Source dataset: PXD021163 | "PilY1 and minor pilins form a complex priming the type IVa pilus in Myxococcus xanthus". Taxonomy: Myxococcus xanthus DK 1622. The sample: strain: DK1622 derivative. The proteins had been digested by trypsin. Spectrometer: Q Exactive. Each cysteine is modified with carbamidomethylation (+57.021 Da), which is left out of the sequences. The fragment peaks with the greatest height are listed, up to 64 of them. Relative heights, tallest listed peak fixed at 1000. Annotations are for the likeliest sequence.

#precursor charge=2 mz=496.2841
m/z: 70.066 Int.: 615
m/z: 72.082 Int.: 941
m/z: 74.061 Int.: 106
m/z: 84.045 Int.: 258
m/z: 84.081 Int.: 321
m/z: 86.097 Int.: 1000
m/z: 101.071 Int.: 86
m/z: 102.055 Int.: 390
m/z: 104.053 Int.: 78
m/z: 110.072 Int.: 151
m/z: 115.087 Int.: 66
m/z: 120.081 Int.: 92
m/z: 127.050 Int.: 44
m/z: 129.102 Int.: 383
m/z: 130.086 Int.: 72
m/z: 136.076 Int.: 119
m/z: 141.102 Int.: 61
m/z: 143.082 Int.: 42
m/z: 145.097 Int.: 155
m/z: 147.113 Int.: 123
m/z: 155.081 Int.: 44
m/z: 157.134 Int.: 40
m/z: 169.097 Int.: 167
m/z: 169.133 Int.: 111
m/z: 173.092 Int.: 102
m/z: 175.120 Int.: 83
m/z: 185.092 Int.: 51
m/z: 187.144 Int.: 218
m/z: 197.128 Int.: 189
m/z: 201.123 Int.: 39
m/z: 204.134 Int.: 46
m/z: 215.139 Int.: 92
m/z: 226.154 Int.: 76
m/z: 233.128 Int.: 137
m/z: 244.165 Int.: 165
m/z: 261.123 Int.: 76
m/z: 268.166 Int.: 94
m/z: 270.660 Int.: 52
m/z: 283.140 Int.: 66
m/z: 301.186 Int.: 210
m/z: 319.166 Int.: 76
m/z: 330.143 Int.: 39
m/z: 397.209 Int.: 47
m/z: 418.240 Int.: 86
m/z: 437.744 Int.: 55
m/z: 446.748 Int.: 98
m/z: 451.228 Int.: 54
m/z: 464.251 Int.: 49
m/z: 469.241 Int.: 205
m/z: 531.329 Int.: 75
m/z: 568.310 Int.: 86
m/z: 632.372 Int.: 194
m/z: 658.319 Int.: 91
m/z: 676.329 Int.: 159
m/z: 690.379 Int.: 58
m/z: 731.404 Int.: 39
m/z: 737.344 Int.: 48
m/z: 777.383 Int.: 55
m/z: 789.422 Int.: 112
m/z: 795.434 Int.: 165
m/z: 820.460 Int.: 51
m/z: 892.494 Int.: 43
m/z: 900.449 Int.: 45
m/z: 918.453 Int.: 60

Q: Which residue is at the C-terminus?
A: R = arginine.

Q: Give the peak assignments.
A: 175.120 (y1 +R), 319.166 (y3 +SG), 418.240 (y4 +V), 531.329 (y5 +L), 632.372 (y6 +T), 795.434 (y7 +Y), 892.494 (y8 +P), 446.748 (y8(2+)), 197.128 (b2 +VP), 437.744 (y8-H2O(2+)), 169.133 (a2), 187.144 (internal-TL-CO), 215.139 (internal-TL), 233.128 (internal-PY-CO), 261.123 (internal-PY), 70.066 (P immonium), 72.082 (V immonium), 74.061 (T immonium), 86.097 (L/I immonium), 136.076 (Y immonium)

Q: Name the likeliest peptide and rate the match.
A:
1) VPYTLVSGR, 0.99

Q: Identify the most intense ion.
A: Ion L/I immonium is the peak at m/z 86.097: the immonium ion of leucine or isoleucine.

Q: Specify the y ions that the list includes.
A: y1, y3, y4, y5, y6, y7 and y8.